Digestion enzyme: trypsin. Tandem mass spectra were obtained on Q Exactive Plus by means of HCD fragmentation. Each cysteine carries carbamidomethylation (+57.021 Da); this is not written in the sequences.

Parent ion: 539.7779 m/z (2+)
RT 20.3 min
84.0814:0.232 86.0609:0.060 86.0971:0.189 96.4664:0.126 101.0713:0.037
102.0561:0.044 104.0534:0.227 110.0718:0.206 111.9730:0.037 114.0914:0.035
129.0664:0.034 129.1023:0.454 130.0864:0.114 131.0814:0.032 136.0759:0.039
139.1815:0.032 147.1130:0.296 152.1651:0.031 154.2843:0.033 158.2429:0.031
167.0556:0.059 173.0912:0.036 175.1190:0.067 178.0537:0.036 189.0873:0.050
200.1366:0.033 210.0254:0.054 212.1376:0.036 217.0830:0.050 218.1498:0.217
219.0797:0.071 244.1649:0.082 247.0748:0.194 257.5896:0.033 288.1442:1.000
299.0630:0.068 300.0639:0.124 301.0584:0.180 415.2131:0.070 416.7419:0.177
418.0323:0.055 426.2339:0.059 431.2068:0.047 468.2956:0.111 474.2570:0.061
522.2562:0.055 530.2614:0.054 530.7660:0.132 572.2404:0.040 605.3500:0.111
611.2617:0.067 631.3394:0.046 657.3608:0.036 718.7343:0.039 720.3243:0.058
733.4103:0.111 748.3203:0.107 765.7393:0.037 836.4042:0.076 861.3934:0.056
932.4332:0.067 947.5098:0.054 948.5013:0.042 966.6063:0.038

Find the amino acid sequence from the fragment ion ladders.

Precursor neutral mass is 1077.541 Da (m/z 539.7779, charge state 2+).

y fragments, read from the C-terminus, starting with one water and one proton (19.018):
y1 147.1130: +128.0952 = K
y2 218.1498: +71.0368 = A
y4 468.2956: +250.1458 = a gap (could be H + L/I, in either order)
y5 605.3500: +137.0544 = H
y6 733.4103: +128.0603 = Q
y8 947.5098: +214.0995 = a gap (could be D + V, in either order)
Beyond the last y ion, up to the whole peptide (MH+): 131.04 = M

The b series goes from the N-terminus, and its starting value is a proton (1.007):
b2 247.0748: +246.0675 = a gap (could be D + M, in either order)
b(n) 611.2617: +364.1869 = a gap, not read here
b(n) 748.3203: +137.0586 = H
b(n) 861.3934: +113.0731 = L/I
b(n) 932.4332: +71.0398 = A
Beyond the last b ion, up to the whole peptide (MH+, less water): 128.10 = K

Joining the ladders at b 247.0748 and y 947.5098: 115.03 = D
Joining the ladders at b 247.0748 and y 733.4103: 99.07 = V

The peptide that matches is MDVQHHIAK, with a calculated mass of 1077.539 Da. Telling L from I takes more than these masses.

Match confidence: very high, 99%
Matched peaks: 84.08 [imm(K-NH3)] | 86.10 [imm(L/I)] | 101.07 [imm(Q)] | 104.05 [imm(M)] | 110.07 [imm(H)] | 129.10 [y1-H2O] | 130.09 [y1-NH3] | 147.11 [y1] | 218.15 [y2] | 219.08 [a2] | 247.07 [b2] | 416.74 [y7++] | 431.21 [b7++] | 468.30 [y4] | 474.26 [y8++] | 530.77 [parent-H2O++] | 605.35 [y5] | 611.26 [b5] | 720.32 [a6] | 733.41 [y6] | 748.32 [b6] | 861.39 [b7] | 932.43 [b8] | 947.51 [y8]